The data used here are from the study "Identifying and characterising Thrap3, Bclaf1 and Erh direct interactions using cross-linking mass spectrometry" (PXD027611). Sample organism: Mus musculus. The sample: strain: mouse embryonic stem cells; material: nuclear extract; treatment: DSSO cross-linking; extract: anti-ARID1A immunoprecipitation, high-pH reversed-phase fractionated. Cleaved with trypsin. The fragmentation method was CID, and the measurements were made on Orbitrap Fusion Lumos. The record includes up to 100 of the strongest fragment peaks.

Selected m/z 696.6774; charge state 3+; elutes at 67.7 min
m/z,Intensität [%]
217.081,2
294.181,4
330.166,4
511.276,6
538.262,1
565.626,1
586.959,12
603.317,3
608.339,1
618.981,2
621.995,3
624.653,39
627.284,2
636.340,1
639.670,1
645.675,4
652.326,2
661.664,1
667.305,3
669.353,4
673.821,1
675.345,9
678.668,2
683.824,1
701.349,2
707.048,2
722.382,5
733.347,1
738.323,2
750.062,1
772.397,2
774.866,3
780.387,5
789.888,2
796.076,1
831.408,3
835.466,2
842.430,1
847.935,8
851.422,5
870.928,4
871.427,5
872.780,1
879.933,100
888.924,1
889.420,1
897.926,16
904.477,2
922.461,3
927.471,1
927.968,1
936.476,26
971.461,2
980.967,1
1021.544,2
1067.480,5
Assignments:
y2: 294.181
y5: 608.339
y6: 722.382
y7: 835.466
y8: 1021.544
y8++: 511.276
y11++: 701.349
y12++: 774.866
y13++: 831.408
y14++: 879.933
y14+++: 586.959
y15++: 936.476
y15+++: 624.653
b2: 217.081
b3: 330.166
b9: 1067.480
b10++: 627.284
b11++: 683.824
b15++: 897.926
b16++: 971.461
y14-CH4SO++: 847.935
y14-H2O++: 870.928
y14-NH3++: 871.427
y15-CH4SO++: 904.477
y15-H2O++: 927.471
y15-NH3++: 927.968
b15-H2O++: 888.924
b15-NH3++: 889.420
precursor-CH4SO+++: 675.345
PIM(+15.99)HQD internal: 738.323
Ranking:
1. SELPIM(+15.99)HQDWLNGKEFK, 99%
PTMs: oxidation on M6
Monoisotopic mass: 2087.0146 Da
Explained intensity: 83%
Bond coverage: 11 of 16
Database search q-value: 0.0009
Precursor neutral mass: 2087.010 Da
Peptide ends: one end was not made by the enzyme